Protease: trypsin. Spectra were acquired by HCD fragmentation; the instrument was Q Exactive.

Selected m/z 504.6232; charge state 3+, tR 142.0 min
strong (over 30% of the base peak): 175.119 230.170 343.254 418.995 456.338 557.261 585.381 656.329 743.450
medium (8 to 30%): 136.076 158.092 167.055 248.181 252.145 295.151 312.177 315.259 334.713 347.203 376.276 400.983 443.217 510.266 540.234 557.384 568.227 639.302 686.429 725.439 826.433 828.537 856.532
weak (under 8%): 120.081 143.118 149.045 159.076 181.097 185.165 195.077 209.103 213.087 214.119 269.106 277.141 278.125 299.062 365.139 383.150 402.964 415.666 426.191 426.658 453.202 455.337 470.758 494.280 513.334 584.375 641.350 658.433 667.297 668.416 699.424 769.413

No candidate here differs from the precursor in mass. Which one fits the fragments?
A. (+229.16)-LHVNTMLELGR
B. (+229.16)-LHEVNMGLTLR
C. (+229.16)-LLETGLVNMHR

(+229.16)-LLETGLVNMHR, option C.

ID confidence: near certain
Identified fragments: {"158.092": "y1-NH3+", "159.076": "TG internal", "175.119": "y1+", "214.119": "VN internal", "230.170": "intact tag", "269.106": "MH internal", "295.151": "y2-NH3+", "312.177": "y2+", "315.259": "a1+", "343.254": "b1+", "383.150": "NMH internal", "426.191": "y3-NH3+", "443.217": "y3+", "456.338": "b2+", "540.234": "y4-NH3+", "557.261": "y4+", "557.384": "a3+", "585.381": "b3+", "639.302": "y5-NH3+", "656.329": "y5+", "658.433": "a4+", "668.416": "b4-H2O+", "686.429": "b4+", "725.439": "b5-H2O+", "743.450": "b5+", "769.413": "y6+", "826.433": "y7+", "828.537": "a6+", "856.532": "b6+"}